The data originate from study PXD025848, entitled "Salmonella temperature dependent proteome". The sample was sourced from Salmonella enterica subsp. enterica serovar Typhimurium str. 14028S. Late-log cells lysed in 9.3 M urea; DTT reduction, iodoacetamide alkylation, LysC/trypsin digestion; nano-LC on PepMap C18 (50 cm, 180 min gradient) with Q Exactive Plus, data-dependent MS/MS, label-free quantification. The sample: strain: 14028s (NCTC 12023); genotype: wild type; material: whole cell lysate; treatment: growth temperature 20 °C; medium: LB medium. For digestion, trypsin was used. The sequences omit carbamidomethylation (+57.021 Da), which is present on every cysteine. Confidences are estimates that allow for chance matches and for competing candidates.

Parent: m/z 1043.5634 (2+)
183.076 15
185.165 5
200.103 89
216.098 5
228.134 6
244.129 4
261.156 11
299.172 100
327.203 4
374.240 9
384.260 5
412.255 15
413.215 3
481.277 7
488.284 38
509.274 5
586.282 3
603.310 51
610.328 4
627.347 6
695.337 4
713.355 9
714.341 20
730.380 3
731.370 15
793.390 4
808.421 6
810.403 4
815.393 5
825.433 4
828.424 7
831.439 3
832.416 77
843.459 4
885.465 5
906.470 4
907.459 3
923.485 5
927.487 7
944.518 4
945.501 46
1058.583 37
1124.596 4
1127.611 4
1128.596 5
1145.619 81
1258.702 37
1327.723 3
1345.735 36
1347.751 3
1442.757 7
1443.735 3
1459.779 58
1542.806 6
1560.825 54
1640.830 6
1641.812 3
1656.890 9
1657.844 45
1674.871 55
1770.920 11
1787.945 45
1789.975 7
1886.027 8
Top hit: AQVINTNSLSLLTQN[Deamidated]NLNK
P(correct): 98%
Runners-up: none close
PTMs: deamidation on N15
Precursor error: +2.7 ppm
Share of listed intensity explained: 90%
Residues the ladder does not order: A1-Q2, N18-K19
Fragment matches: b3 299.172, b2 200.103, y10 1145.619, y7 832.416, y13 1459.779, y15 1674.871, y14 1560.825, y5 603.310, y8 945.501, y15-NH3 1657.844, y16 1787.945, y4 488.284, y9 1058.583, y11 1258.702, y12 1345.735, y6-NH3 714.341, y6 731.370, b4 412.255, b2-NH3 183.076, y2 261.156, y16-NH3 1770.920, y3 374.240, b8 828.424, y8-H2O 927.487, y13-NH3 1442.757, internal QV 228.134, b6 627.347, y14-H2O 1542.806, y7-NH3 815.393, a4 384.260, internal NT 216.098, b5-NH3 509.274, y10-NH3 1128.596, internal VIN 327.203, b11-NH3 1124.596, y10-H2O 1127.611, y2-NH3 244.129, y12-H2O 1327.723, y5-NH3 586.282